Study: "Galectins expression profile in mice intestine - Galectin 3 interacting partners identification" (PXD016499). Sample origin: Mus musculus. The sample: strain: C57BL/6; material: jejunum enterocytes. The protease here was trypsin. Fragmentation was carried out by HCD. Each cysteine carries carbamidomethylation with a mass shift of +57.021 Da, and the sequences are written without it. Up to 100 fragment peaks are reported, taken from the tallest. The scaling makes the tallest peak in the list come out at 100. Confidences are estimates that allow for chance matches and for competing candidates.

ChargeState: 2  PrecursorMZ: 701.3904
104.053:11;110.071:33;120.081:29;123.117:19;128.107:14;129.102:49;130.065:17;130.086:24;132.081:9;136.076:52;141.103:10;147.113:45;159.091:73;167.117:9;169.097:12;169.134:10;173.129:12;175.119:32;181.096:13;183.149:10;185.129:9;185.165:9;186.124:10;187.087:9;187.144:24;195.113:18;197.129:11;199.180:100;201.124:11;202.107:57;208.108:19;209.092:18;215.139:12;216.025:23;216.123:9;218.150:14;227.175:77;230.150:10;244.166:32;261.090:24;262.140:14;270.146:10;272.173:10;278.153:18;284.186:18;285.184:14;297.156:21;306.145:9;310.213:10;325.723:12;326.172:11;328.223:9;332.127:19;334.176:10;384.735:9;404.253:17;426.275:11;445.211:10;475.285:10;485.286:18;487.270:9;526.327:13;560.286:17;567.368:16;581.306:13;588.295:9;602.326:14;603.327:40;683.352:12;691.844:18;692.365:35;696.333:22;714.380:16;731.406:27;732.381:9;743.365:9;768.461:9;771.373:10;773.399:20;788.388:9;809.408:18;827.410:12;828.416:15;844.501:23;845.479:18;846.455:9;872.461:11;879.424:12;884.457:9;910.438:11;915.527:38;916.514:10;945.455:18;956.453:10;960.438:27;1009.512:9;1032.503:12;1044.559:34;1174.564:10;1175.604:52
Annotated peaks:
ion	m/z
a(2)	199.180
b(2)	227.175
y(11)	1175.604
y(1)-H2O	129.102
y(1)	147.113
y(9)	915.527
y(10)	1044.559
y(7)	731.406
y(1)-NH3	130.086
y(8)	844.501
internal MEA	332.127
y(4)	404.253
y(7)-NH3	714.380
y(2)	218.150
y(2)-NH3	201.124
Imm-M	104.053
internal IMEA	445.211
y(5)	475.285
ID: IIMEAIQQASVAK
Probability correct: 99%
PTMs: none; Precursor error: -2.5 ppm; Explained intensity: 30%; Bond coverage: 9 of 12; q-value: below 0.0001; Source protein: Polyribonucleotide nucleotidyltransferase 1, mitochondrial (Pnpt1, Q8K1R3); Protein's organism: Mus musculus; Order not shown by the fragments: S10-V11